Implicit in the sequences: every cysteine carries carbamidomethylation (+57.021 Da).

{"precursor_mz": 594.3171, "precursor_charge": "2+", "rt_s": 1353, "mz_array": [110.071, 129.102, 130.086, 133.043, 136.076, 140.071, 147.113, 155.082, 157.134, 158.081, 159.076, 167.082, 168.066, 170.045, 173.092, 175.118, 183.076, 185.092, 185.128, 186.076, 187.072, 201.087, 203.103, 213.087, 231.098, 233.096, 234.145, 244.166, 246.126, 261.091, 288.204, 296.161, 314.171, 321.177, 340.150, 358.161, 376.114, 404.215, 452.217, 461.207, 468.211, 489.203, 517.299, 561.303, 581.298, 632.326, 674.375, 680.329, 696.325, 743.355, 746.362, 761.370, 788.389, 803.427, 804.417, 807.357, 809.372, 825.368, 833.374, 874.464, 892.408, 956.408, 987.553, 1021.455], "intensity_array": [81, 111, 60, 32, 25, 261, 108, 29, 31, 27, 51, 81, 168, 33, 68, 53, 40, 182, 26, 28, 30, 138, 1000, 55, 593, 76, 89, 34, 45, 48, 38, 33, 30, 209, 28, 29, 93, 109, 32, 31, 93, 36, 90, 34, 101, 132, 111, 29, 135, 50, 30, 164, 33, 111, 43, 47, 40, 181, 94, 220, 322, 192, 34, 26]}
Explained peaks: 874.46 is y7, 201.09 is b2, 129.10 is y1-18, 803.43 is y6, 147.11 is y1, 173.09 is a2, 130.09 is y1-17, 183.08 is b2-18, 987.55 is y8, 561.30 is y4, 296.16 is b3-18, 314.17 is b3
Top candidate: EAIAELEREK, very likely
Modifications: none
Molecular formula: C50H86N14O19
Explained intensity: 15%
Bonds covered: 5 of 9
Source protein: Plectin (PLEC, Q15149)
Measured neutral mass: 1186.620 Da
Order taken from the database: E1-A2, E5-L6, E7-E9
Probable co-eluting peptide: TEMEDLM(+15.99)SSK, 2+, precursor 593.75. Ions: 231.10 is b2, 234.15 is y2, 321.18 is y3, 468.21 is y4, 581.30 is y5, 696.33 is y6, 825.37 is y7, 956.41 is y8

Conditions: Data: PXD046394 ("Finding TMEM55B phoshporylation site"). The sample originates from Homo sapiens. Recorded for this sample: strain: U2OS; material: cells; genotype: TMEM55B wild type-GFP expression (adenovirus); treatment: sodium arsenite; dose: 300 µM; time: 2 h; extract: GFP pull-down, gel band, chymotrypsin digest. Acquisition: HCD on Orbitrap Fusion Lumos.